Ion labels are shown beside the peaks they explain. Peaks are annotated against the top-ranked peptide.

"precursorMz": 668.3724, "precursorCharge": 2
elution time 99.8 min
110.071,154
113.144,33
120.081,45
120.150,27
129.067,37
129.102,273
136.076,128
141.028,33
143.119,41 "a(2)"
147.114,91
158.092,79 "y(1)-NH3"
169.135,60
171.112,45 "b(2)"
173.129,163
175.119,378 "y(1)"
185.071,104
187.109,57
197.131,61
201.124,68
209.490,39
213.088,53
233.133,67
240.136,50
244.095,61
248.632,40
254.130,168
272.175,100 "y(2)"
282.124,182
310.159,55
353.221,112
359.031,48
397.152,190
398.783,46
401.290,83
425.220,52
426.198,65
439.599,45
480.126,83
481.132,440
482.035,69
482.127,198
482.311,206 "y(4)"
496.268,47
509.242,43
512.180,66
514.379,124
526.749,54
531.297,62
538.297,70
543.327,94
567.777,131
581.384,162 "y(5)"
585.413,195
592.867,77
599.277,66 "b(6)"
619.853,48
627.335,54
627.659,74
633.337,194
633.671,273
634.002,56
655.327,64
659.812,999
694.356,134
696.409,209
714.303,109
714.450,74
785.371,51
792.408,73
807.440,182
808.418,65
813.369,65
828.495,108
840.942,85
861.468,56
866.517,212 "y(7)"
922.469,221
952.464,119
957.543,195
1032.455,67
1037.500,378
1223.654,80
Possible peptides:
1) AVPDSERVIPPR - fairly confident
Chemical formula: C58H98N18O18 | Monoisotopic mass: 1334.7306 Da | Precursor mass error: -0.3 ppm | Matched intensity: 13% | Cleavages seen: 7 of 11 | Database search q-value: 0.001 | From protein: Serine/threonine-protein phosphatase 6 catalytic subunit (PPP6C, O00743) | Location: 287-298 | Measured neutral mass: 1334.730 Da

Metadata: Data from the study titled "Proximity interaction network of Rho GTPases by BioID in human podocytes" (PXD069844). The biological source of the sample is Homo sapiens. Recorded for this sample: material: immortalized podocytes, streptavidin pulldown; treatment: BioID bait Rac1; genotype: wild type. The proteins were cleaved with trypsin. Mass spectrometer: Orbitrap Fusion.